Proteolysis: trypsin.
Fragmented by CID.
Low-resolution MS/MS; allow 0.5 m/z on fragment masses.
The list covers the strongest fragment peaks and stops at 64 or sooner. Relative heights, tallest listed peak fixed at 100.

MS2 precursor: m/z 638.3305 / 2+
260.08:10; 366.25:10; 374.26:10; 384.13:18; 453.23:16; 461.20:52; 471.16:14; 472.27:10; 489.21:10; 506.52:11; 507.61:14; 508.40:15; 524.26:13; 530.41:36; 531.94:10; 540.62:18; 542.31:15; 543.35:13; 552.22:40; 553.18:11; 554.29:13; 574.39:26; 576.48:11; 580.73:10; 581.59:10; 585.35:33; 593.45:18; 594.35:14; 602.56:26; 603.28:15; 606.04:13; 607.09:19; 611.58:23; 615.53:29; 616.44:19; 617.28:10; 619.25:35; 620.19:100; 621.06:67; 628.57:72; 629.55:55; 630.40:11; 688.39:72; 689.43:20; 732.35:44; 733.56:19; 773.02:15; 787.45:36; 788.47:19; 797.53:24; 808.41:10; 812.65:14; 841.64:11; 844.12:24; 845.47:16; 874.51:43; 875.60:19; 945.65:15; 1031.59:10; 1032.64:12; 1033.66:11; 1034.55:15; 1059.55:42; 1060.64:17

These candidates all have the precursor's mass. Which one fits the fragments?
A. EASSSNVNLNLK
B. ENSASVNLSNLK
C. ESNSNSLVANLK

B (ENSASVNLSNLK).

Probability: 99%
Fragment assignments:
- y2, 260.08
- y3, 374.26
- b4-H2O, 384.13
- y4, 461.20
- b5-H2O, 471.16
- b5, 489.21
- y5, 574.39
- y6, 688.39
- y6 M+1, 689.43
- y7, 787.45
- y7 M+1, 788.47
- y8, 874.51
- y8 M+1, 875.60
- y9, 945.65
- y10, 1032.64